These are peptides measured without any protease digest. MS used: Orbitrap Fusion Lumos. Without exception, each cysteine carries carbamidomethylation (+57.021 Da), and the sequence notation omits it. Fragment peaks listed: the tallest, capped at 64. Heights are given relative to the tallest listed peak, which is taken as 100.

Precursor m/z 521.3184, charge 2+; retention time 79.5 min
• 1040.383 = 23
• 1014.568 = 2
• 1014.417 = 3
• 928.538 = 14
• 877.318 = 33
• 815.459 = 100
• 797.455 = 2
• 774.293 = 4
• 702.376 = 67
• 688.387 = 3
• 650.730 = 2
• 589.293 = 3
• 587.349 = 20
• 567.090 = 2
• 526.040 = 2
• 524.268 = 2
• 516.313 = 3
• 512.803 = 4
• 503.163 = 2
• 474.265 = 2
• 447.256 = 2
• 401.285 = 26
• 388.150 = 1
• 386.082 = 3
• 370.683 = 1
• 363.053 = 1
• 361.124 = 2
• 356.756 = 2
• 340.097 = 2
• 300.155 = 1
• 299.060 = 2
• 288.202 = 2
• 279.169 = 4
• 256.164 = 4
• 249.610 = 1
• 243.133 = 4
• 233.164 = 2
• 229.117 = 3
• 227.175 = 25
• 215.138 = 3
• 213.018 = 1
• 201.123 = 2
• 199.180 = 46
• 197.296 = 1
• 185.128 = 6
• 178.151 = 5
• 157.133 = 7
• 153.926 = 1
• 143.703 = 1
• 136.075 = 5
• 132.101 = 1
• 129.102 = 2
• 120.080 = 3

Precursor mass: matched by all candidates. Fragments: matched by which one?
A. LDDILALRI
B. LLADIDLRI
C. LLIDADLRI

Candidate C. How many b and y ions does each candidate match? 5 for A, 7 for B and 9 for C.

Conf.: near certain, 99%
Fragment annotation: 132.101: y1, 199.180: a2, 201.123: ID-CO internal, 227.175: b2, 229.117: ID internal, 288.202: y2, 300.155: IDA internal, 401.285: y3, 447.256: b8-NH3^2+, 512.803: parent-NH3^2+, 516.313: y4, 587.349: y5, 702.376: y6, 797.455: y7-H2O, 815.459: y7, 928.538: y8